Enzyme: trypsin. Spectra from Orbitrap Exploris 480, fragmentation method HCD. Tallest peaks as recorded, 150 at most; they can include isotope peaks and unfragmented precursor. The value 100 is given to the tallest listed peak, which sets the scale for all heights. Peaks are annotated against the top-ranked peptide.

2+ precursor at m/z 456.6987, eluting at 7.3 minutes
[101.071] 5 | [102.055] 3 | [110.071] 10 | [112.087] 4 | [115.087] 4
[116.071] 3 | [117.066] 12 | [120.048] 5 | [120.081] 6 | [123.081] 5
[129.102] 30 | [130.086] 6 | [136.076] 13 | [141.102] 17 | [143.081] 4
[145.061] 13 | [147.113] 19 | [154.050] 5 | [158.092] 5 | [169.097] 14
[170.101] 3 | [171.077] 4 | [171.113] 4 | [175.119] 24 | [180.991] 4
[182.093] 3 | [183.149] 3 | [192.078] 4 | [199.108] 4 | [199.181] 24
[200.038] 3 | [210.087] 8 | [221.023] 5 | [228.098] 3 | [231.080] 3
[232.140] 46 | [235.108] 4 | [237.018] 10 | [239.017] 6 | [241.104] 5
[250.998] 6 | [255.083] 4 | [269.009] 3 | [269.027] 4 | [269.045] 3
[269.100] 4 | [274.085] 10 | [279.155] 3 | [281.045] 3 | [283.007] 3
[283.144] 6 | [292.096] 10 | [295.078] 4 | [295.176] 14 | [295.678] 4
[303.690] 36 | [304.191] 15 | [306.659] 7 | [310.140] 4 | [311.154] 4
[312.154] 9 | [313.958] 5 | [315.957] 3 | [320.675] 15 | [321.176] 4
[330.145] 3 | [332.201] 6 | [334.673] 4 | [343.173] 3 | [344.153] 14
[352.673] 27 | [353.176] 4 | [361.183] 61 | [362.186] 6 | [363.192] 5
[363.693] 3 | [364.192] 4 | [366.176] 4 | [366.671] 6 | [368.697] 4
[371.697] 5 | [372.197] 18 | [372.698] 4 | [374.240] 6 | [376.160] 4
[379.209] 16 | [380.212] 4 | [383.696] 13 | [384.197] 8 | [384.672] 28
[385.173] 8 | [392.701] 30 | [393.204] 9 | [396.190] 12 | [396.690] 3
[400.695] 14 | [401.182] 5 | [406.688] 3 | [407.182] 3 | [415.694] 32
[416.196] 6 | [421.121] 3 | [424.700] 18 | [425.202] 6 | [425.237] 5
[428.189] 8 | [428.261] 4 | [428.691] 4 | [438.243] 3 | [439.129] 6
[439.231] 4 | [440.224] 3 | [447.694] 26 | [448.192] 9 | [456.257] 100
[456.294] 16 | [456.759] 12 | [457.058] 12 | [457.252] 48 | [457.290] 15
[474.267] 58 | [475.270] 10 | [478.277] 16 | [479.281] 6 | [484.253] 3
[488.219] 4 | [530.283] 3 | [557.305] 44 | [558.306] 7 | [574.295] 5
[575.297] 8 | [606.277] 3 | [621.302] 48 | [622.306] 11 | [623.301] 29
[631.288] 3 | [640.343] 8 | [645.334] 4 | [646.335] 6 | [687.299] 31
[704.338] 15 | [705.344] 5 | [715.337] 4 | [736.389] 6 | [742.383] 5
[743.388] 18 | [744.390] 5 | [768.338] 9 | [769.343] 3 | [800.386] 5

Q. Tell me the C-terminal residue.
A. Residue: arginine (R).

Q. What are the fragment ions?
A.
* 175.119 = y1
* 232.140 = y2
* 361.183 = y3
* 474.267 = y4
* 621.302 = y5
* 311.154 = y5^2
* 768.338 = y6
* 384.672 = y6^2
* 428.189 = y7^2
* 145.061 = b2
* 292.096 = b3
* 439.129 = b4
* 158.092 = y1-17
* 343.173 = y3-18
* 344.153 = y3-17
* 456.257 = y4-18
* 557.305 = y5-64
* 279.155 = y5-64^2
* 704.338 = y6-64
* 352.673 = y6-64^2
* 376.160 = y6-17^2
* 396.190 = y7-64^2
* 228.098 = b3-64
* 274.085 = b3-18
* 421.121 = b4-18
* 488.219 = b5-64
* 117.066 = a2
* 424.700 = precursor-64^2
* 447.694 = precursor-18^2
* 102.055 = Imm-E
* 112.087 = Imm-R-17
* 353.176 = y6-64^2 M+1
* 362.186 = y3 M+1
* 385.173 = y6^2 M+1
* 396.690 = y7-64^2 M+1
* 425.202 = precursor-64^2 M+1
* 428.691 = y7^2 M+1
* 448.192 = precursor-18^2 M+1
* 475.270 = y4 M+1
* 558.306 = y5-64 M+1
* 622.306 = y5 M+1
* 705.344 = y6-64 M+1
* 769.343 = y6 M+1

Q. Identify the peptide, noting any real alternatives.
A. GSM(+15.99)M(+15.99)IEGR [99%]

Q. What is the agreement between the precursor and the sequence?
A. The calculated m/z equals 456.6993; accordingly, the error equals -1.4 ppm.

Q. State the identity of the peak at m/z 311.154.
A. The signal at m/z 311.154 corresponds to y5^2, namely the last 5 residues (MIEGR), charge 2+.

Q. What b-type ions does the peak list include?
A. b2, b3 and b4.

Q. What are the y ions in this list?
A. y1, y2, y3, y4, y5, y6 and y7.